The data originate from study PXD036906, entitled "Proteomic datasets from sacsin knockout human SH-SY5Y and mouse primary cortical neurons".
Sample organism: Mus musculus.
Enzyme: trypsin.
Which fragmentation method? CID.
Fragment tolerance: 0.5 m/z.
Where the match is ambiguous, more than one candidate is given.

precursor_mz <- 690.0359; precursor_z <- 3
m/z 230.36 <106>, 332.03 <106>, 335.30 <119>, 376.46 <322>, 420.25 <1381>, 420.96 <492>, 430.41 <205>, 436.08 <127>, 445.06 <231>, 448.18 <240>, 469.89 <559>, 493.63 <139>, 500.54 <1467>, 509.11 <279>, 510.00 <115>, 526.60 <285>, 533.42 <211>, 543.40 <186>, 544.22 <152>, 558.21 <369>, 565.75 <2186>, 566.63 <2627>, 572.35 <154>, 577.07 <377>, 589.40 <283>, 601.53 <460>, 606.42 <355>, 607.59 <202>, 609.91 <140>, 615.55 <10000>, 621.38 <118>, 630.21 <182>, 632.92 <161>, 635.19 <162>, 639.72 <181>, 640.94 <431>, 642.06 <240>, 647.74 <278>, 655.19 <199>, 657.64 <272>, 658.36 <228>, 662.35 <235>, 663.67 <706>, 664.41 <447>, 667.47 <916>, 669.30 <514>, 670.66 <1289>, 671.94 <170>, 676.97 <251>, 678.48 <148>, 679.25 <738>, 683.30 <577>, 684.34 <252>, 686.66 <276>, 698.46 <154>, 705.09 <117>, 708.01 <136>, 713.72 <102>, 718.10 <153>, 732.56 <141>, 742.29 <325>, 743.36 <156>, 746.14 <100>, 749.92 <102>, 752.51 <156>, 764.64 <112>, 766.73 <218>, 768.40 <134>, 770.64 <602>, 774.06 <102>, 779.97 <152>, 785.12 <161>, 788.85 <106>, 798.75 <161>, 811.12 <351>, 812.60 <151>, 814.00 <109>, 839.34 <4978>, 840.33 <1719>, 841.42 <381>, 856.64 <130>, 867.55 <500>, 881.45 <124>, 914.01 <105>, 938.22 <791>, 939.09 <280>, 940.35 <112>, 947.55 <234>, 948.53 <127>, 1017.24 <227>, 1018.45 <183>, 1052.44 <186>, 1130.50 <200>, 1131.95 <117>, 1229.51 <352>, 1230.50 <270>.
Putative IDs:
#1 [+229.1629]-SLQQPSFLVPYMLC[+57.0215]R (prob. 99%)
Modifications: a TMT 6/10/11-plex tag on the N-terminus and carbamidomethylation on C14; Formula: C91[13C]4H151N22[15N]O24S2; Theoretical neutral mass: 2067.0848 Da; Intensity explained: 49%; Cleavages seen: 6 of 14; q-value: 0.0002; Order not fixed by the main ion series: S1-Q3, Q4-L8, Y11-M12, L13-C14
Peak labels:
  420.25 y6++
  448.18 y3+
  469.89 y7++
  558.21 b3+
  565.75 b8++
  615.55 b9++
  669.30 b4-NH3+
  742.29 y5+
  743.36 y5+ 13C
  839.34 y6+
  840.33 y6+ 13C
  947.55 b14++
  1130.50 b8+
  1229.51 b9+
  1230.50 b9+ 13C